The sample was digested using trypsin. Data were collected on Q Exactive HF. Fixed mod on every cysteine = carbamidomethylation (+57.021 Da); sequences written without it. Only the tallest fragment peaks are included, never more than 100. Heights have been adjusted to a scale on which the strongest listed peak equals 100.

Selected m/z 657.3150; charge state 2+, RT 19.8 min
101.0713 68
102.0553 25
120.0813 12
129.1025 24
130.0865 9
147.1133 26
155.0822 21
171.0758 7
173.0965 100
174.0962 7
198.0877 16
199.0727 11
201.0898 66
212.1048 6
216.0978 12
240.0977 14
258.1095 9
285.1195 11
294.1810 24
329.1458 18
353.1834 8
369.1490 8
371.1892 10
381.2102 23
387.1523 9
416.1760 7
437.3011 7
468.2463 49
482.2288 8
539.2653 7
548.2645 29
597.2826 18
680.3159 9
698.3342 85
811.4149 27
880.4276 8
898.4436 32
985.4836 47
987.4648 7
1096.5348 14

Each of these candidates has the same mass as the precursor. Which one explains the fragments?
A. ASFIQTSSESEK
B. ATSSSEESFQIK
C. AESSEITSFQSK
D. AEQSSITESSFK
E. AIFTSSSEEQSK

Which one? D, AEQSSITESSFK.

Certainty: confident
Peak identities:
y1	147.11
y2	294.18
y3	381.21
y4	468.25
y5	597.28
y6	698.33
y7	811.41
y8	898.44
y9	985.48
b2	201.09
b3	329.15
b4	416.18
y1-H2O	129.10
y1-NH3	130.09
y6-H2O	680.32
y8-H2O	880.43
y10-NH3	1096.53
y10-H2O²⁺	548.26
internal QS-H2O	198.09
internal QS	216.10
internal EQ-H2O	240.10
internal EQ	258.11
Imm-Q	101.07
Imm-E	102.06
Imm-F	120.08